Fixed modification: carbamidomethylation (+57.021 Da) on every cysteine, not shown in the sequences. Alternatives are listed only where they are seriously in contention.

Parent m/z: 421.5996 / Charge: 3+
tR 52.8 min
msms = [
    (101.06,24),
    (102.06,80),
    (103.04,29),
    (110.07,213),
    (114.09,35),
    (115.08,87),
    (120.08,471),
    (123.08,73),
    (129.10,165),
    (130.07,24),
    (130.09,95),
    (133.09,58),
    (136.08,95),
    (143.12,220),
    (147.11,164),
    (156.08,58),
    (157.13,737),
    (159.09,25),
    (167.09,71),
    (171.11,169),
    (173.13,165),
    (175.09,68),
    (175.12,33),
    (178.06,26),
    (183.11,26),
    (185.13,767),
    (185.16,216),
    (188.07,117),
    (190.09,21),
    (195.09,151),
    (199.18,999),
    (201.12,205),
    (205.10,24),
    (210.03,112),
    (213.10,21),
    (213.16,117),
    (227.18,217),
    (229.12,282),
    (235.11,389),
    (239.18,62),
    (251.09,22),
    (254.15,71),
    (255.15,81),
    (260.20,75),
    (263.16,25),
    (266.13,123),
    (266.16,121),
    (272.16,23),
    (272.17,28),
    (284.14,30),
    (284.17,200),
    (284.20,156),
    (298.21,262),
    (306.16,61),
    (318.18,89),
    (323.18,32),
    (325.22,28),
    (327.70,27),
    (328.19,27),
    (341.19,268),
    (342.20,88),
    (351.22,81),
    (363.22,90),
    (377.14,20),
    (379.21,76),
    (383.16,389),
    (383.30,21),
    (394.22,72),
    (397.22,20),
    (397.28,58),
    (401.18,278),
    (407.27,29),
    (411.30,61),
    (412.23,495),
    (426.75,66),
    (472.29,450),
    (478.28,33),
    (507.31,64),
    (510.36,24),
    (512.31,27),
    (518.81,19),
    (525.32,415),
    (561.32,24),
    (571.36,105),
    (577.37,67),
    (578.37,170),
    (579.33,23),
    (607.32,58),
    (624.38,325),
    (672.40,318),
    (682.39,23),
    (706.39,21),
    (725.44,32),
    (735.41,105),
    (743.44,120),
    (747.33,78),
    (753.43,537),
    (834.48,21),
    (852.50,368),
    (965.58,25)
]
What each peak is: imm E 102.06; imm H 110.07; y1-H2O 129.10; y1-NH3 130.09; y1 147.11; a2 199.18; b2 227.18; y5(2+) 263.16; internal AGH 266.13; y2-H2O 266.16; y2 284.17; internal ALV 284.20; b3 298.21; y3-H2O 323.18; internal VEV 328.19; y3 341.19; internal LVE 342.20; internal LAGH 379.21; a4 383.30; y4-H2O 394.22; internal IALV 397.28; b4 411.30; y4 412.23; y8(2+) 426.75; b5 510.36; y10(2+) 518.81; y5 525.32; y6 624.38; y7-H2O 735.41; y7 753.43; y8-H2O 834.48; y8 852.50; y9 965.58
Peptide call: LIALVEVLAGHK
Estimated probability: 99%
PTMs: none; Calculated monoisotopic mass: 1261.7758 Da; Share of listed intensity explained: 42%; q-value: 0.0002; Measured neutral mass: 1261.777 Da; Stretches of unproven order: none

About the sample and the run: This one is from Macrostomum lignano. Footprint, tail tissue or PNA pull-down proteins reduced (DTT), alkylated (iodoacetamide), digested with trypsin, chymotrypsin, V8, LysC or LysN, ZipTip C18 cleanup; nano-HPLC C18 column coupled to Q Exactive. Experimental condition: strain: DV1; material: tail tissue; extract: deglycosylated. Enzymatic digestion was performed using trypsin. Note that the data were acquired on Q Exactive with HCD fragmentation.